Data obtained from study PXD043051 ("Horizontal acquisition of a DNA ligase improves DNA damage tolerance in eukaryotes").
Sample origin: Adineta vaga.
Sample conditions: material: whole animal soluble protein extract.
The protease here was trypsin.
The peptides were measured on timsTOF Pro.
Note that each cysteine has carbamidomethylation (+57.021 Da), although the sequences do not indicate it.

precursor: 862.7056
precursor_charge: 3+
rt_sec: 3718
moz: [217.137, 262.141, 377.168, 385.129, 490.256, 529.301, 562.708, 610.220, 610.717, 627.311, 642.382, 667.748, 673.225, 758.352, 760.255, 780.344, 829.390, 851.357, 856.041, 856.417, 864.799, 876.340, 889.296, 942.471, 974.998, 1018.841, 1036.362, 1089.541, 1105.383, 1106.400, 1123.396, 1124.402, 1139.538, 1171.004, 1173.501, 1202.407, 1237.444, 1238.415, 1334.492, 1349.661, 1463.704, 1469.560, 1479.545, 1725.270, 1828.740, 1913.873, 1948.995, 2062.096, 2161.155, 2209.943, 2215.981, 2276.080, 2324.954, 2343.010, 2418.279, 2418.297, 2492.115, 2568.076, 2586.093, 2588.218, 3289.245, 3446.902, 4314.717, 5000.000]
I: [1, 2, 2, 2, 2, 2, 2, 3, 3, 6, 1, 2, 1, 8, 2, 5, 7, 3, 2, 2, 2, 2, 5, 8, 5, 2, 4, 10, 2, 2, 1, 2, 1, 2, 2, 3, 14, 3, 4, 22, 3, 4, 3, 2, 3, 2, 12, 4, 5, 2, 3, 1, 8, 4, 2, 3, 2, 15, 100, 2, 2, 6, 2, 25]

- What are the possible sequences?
  CSHCQSEFSNPYFLAMHIDDK (99%)

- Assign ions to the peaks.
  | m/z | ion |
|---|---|
| 262.141 | y2 |
| 377.168 | y3 |
| 490.256 | y4 |
| 627.311 | y5 |
| 758.352 | y6 |
| 829.390 | y7 |
| 942.471 | y8 |
| 1089.541 | y9 |
| 1349.661 | y11 |
| 1463.704 | y12 |
| 1913.873 | y16 |
| 780.344 | y19 3+ |
| 385.129 | b3 |
| 673.225 | b5 |
| 760.255 | b6 |
| 889.296 | b7 |
| 1036.362 | b8 |
| 1123.396 | b9 |
| 1237.444 | b10 |
| 1334.492 | b11 |
| 667.748 | b11 2+ |
| 1828.740 | b15 |
| 2209.943 | b18 |
| 2324.954 | b19 |
| 1105.383 | b9-H2O |
| 610.220 | b10-H2O 2+ |
| 1479.545 | b12-H2O |
| 2586.093 | precursor |
| 610.717 | b10-H2O 2+ isotope |